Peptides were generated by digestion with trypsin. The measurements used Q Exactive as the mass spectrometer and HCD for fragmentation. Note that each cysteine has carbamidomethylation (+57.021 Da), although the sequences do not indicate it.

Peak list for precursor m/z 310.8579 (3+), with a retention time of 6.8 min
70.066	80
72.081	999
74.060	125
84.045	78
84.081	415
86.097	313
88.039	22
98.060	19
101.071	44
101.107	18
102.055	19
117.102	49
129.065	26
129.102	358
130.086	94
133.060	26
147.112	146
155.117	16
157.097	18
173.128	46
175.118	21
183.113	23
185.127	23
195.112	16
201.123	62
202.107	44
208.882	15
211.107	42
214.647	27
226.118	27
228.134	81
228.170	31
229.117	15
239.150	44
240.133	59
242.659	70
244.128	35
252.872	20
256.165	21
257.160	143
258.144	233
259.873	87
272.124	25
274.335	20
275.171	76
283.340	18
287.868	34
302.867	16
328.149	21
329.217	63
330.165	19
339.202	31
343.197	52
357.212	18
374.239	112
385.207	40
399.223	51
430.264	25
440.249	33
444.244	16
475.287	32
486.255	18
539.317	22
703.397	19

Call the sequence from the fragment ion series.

Precursor m/z 310.8579 at 3+ works out to 929.552 Da neutral mass.

We read the y series from the C-terminus, starting from water plus a proton (19.018):
y1 147.112: +128.094 = K
y2 275.171: +128.059 = Q
y3 374.239: +99.068 = V
y4 475.287: +101.048 = T
y6 703.397: +228.110 = a gap consistent with D + L/I, or E + V, or M + P
Step from the final y ion to the whole peptide (MH+): 227.16 = a gap consistent with K + V

Starting from a proton (1.007), the b series reads from the N-terminus:
b2 228.170: +227.163 = a gap consistent with K + V
b3 343.197: +115.027 = D

Joining the ladders at b 343.197 and y 475.287: 113.08 = L/I

So far the sequence reads {227.163}DLTVQK, with masses in place of the unread parts. L stands for leucine or isoleucine, which have the same mass.

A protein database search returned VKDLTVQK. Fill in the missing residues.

VK weighs 227.163, for the gap of 227.163.
Total: 929.555 Da calculated, 929.552 Da from the precursor.

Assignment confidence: high
Matched peaks:
72.081	Imm-V
74.060	y1++
84.045	Imm-Q-NH3
84.081	Imm-K-NH3
86.097	Imm-L/I
88.039	Imm-D
101.071	Imm-Q
101.107	Imm-K
129.102	y1-H2O
130.086	y1-NH3
147.112	y1
173.128	TV-CO internal
183.113	TV-H2O internal
201.123	TV internal
228.134	VQ internal
228.170	b2
229.117	DL internal
244.128	KD internal
257.160	y2-H2O
258.144	y2-NH3
275.171	y2
330.165	DLT internal
343.197	b3
357.212	y3-NH3
374.239	y3
475.287	y4
539.317	b5-H2O
703.397	y6